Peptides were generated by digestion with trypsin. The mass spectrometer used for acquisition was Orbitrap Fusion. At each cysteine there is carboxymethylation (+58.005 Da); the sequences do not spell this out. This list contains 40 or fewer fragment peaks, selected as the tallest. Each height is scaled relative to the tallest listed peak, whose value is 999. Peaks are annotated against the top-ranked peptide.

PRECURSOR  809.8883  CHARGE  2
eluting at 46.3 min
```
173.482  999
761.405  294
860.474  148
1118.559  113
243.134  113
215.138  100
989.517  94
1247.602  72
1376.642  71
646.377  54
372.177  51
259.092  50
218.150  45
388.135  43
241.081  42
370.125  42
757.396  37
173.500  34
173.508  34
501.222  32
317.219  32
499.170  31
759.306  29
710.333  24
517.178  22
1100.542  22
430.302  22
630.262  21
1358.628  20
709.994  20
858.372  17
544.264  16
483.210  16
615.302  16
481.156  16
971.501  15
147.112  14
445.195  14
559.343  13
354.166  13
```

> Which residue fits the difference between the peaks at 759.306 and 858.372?
The step is 99.066; valine (V) has residue mass 99.068 and matches it.

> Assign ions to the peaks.
y1 = 147.11 | a2 = 215.14 | y2 = 218.15 | int(EE-H2O) = 241.08 | b2 = 243.13 | int(EE) = 259.09 | y3 = 317.22 | b3-H2O = 354.17 | int(EEE-H2O) = 370.13 | b3 = 372.18 | int(EEE) = 388.14 | y4 = 430.30 | int(N[Deamidated]SEL) = 445.20 | b4-H2O = 483.21 | b4 = 501.22 | int(EEEE) = 517.18 | y5 = 559.34 | y11-H2O^2 = 615.30 | b5 = 630.26 | y6 = 646.38 | b6 = 759.31 | y7 = 761.41 | b7 = 858.37 | y8 = 860.47 | y9-H2O = 971.50 | y9 = 989.52 | y10-H2O = 1100.54 | y10 = 1118.56 | y11 = 1247.60 | y12-H2O = 1358.63 | y12 = 1376.64

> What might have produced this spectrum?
{"LEEEEEVN[Deamidated]SELVAK": "99%"}

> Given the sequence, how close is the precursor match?
Calculation gives m/z 809.8883, hence an error of 0.0 ppm.

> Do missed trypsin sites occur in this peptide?
No, none.